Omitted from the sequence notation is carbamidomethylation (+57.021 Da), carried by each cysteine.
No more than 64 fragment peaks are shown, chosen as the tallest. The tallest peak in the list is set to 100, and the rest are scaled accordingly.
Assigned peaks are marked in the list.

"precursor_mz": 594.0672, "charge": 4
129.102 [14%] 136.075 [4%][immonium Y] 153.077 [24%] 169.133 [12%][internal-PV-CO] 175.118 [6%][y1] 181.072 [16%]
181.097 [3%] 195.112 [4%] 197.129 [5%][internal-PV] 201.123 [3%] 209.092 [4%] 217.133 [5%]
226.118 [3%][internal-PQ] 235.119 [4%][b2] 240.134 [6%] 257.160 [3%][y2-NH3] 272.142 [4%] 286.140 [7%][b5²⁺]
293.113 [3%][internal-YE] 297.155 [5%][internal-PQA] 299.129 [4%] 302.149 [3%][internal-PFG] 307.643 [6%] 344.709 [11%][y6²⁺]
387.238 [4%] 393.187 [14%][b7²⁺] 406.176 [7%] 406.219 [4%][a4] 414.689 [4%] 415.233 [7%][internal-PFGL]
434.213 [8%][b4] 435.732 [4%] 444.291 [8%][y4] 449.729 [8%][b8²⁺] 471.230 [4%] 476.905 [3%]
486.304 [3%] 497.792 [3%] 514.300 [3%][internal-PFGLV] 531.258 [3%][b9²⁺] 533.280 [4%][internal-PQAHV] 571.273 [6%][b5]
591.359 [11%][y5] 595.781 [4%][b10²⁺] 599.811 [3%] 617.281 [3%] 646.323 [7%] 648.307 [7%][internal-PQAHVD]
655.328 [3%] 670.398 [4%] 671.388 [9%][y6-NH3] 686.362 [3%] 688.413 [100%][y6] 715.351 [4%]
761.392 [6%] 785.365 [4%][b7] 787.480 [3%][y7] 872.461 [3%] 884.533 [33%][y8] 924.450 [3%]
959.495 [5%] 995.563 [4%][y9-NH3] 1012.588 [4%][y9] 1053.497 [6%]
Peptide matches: {"HPQAHVDIYEK[+43.0058]QPVPFGLVR": "80%", "[+43.0058]-HPQAHVDIYEKQPVPFGLVR": "20%"}
The fragments leave the site open.
Taxon: Homo sapiens

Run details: The analysed material came from Homo sapiens. Sample details: clinical group: histologically normal; time: fetal; material: testis; extract: basic reversed-phase peptide fractionation; method: basic reversed-phase fractionation, LTQ Orbitrap Elite; fraction: 26. Proteins were cut into peptides with trypsin. For these spectra the fragmentation method was HCD.